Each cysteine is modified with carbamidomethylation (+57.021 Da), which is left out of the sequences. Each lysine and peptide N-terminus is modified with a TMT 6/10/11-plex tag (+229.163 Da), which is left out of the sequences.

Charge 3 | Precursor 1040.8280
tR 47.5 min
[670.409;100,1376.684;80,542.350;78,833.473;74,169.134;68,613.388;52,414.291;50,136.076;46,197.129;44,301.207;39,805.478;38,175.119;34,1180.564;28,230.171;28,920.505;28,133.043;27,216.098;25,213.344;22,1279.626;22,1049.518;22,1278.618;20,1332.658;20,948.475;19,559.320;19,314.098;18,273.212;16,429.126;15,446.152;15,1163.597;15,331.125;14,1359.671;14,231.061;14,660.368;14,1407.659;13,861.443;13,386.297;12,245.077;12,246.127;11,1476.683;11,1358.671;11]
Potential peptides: {"AIQAGYSQDDECIPVM(+15.99)TSSNMTSTIR": "55%", "AIQAGYSQDDECIPVMTSSNM(+15.99)TSTIR": "35%"}
The fragments leave the site open.
Labelled peaks for the leading candidate: 670.41 b5+ | 1376.68 y13-CH4SO+ | 542.35 b3+ | 833.47 b6+ | 169.13 internal-PV-CO | 613.39 b4+ | 414.29 b2+ | 136.08 immonium Y | 197.13 internal-PV | 301.21 b1+ | 805.48 a6+ | 175.12 y1+ | 1180.56 y11-CH4SO+ | 230.17 whole tag | 920.51 b7+ | 133.04 immonium C(cam) | 216.10 internal-SQ | 1279.63 y12-CH4SO+ | 1278.62 b10+ | 559.32 y5-H2O+ | 273.21 a1+ | 446.15 internal-SQDD | 1163.60 b9+ | 331.13 internal-SQD | 231.06 internal-DD | 1407.66 b11+ | 386.30 a2+ | 245.08 internal-DE

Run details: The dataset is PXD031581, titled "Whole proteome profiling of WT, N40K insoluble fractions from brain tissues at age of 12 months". The sample was sourced from Mus musculus. The sample: run type: fraction series; material: hippocampus; time: 12 months of age; extract: RIPA-insoluble fraction (8 M urea, 2% SDS); tmt mix: wild type and N40K transgenic; fraction: 36. The protein sample was treated with trypsin for digestion. For these measurements the instrument was Q Exactive HF and fragmentation was done by HCD.